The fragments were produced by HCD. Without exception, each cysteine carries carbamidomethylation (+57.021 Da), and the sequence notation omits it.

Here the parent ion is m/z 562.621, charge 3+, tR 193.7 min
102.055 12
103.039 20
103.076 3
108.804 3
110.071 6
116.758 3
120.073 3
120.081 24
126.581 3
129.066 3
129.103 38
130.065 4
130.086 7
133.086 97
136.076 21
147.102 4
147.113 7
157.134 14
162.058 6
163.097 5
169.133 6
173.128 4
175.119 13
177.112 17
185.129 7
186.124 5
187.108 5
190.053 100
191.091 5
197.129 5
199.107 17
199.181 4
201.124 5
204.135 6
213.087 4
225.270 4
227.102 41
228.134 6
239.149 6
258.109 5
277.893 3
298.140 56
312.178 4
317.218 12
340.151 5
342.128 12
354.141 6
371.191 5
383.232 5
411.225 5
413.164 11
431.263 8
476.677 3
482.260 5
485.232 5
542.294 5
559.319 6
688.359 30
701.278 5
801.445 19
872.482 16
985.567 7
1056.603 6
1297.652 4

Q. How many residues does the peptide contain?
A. The peptide is 15 residues long.

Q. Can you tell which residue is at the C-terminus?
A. K = lysine.

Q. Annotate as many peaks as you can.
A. 147.113 y1 +K; 204.135 y2 +G; 317.218 y3 +L; 431.263 y4 +N; 559.319 y5 +Q; 688.359 y6 +E; 801.445 y7 +I; 872.482 y8 +A; 985.567 y9 +L; 1056.603 y10 +A; 190.053 b1 +[Acetyl]-M[Oxidation]; 701.278 b6; 129.103 y1-H2O; 130.086 y1-NH3; 186.124 y2-H2O; 187.108 y2-NH3; 542.294 y5-NH3; 340.151 b3-CH4SO; 162.058 a1; 298.140 int. PEA; 342.128 int. DPE; 371.191 int. IEQ; 411.225 int. PEAL; 413.164 int. DPEA; 482.260 int. PEALA; 485.232 int. IEQN; 102.055 immonium E

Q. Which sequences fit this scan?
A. [Acetyl]-M[Oxidation]VDPEALAIEQNLGK
Conf.: very high

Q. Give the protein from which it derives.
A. Microtubule-associated protein 1B (MAP1B, P46821), residues 2219 to 2233.

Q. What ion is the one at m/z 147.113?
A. The identity of the m/z 147.113 peak is y1: the last residue (K), charge 1+.

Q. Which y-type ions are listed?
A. y1, y2, y3, y4, y5, y6, y7, y8, y9 and y10.

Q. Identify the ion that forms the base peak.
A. At m/z 190.053: b1, corresponding to the first residue (M), charge 1+.